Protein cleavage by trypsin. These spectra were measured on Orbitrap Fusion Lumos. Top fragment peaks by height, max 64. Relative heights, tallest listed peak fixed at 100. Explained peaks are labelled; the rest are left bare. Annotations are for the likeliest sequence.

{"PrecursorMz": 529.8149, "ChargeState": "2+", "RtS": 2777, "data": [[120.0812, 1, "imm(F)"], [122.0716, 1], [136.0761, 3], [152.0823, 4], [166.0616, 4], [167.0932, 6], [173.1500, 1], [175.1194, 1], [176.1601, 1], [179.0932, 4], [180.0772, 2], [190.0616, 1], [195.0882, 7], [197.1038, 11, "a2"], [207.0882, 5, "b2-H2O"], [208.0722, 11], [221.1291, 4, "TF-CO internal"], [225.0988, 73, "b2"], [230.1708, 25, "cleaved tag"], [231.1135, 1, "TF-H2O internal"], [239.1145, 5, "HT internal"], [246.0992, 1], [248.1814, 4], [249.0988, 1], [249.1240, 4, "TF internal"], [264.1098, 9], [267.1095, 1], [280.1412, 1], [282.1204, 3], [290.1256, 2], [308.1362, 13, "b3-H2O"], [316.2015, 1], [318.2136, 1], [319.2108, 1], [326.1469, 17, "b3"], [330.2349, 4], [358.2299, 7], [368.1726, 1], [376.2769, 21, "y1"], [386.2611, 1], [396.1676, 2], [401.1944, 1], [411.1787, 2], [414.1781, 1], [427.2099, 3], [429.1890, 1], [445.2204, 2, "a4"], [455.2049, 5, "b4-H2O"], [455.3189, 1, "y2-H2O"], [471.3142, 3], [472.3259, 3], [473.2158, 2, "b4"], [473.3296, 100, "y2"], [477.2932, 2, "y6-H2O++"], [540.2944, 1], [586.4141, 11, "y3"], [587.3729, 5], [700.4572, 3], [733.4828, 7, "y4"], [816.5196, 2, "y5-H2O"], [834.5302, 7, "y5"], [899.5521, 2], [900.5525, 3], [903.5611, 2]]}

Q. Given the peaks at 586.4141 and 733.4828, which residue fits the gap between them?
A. Subtraction gives 147.0687, which matches the residue mass of phenylalanine (F) (147.0684).

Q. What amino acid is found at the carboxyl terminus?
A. K (lysine).

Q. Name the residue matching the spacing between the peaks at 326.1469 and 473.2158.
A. The residue mass of phenylalanine (F) is 147.0684, which matches the gap of 147.0689.

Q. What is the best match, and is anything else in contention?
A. SHTFLPK[TMT6plex] (99%)

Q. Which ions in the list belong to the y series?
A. y1, y2, y3, y4 and y5.